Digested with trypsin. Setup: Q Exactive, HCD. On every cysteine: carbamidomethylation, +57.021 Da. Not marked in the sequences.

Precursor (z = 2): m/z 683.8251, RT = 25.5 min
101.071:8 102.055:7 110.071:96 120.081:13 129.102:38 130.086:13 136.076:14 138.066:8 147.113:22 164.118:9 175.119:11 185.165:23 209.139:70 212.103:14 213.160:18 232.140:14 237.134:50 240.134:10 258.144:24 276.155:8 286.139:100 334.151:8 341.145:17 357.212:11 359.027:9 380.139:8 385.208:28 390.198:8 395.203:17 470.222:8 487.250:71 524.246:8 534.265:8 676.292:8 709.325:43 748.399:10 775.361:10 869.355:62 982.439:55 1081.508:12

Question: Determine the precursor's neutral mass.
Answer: It comes to 1365.636 Da, via (m/z − 1.00728) × 2.

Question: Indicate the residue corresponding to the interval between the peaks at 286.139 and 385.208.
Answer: Delta = 99.069; match: valine (V) (residue mass 99.068).

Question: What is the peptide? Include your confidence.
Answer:
1. GDIVLCGQEYGR: high, 99%

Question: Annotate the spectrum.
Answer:
101.071	Imm-Q
102.055	Imm-E
136.076	Imm-Y
175.119	y1
232.140	y2
258.144	a3
286.139	b3
357.212	a4
385.208	b4
395.203	y3
524.246	y4
709.325	y6
869.355	y7
982.439	y8
1081.508	y9

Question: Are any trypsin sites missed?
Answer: None present.

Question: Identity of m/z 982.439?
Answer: Ion y8 is the peak at m/z 982.439: the last 8 residues (LCGQEYGR), charge 1+.